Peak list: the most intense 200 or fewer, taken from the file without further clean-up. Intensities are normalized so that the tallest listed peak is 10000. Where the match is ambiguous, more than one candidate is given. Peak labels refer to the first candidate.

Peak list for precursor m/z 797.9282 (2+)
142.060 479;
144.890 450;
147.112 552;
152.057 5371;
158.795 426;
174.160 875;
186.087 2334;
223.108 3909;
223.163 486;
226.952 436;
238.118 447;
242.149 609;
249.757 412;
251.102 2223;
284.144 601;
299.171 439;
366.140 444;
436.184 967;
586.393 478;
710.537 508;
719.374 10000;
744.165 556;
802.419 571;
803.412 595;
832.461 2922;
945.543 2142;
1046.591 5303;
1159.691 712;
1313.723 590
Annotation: {"147.112": "y1", "186.087": "internal GQ", "223.108": "a2", "242.149": "internal QL", "251.102": "b2", "299.171": "internal GQL", "436.184": "b4", "719.374": "y7", "832.461": "y8", "945.543": "y9", "1046.591": "y10"}
Peptide: SYGQLTIIPSGMSLK (0.99)
Mods: none
Molecular formula: C71H119N17O22S
Theoretical neutral mass: 1593.8436 Da
Precursor mass error: -1.1 ppm
Matched intensity: 69%
Cleavages seen: 7 of 14
Protein: Acyl-CoA dehydrogenase family member 11 (acds-10, O01590)
Organism: Caenorhabditis elegans

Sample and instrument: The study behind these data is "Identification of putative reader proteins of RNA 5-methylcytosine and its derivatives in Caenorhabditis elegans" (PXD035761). Species: Caenorhabditis elegans. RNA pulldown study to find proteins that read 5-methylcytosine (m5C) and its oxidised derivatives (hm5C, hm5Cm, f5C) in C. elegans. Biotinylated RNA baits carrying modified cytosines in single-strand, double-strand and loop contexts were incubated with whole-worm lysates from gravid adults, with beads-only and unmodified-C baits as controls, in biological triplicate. Sample conditions: material: whole worm lysate, RNA bait pulldown; time: gravid adult; medium: NGM plates with E. coli HB101. Digestion protease: trypsin. Instrument = Q Exactive. Note that fragments of known charge are reported as if singly charged.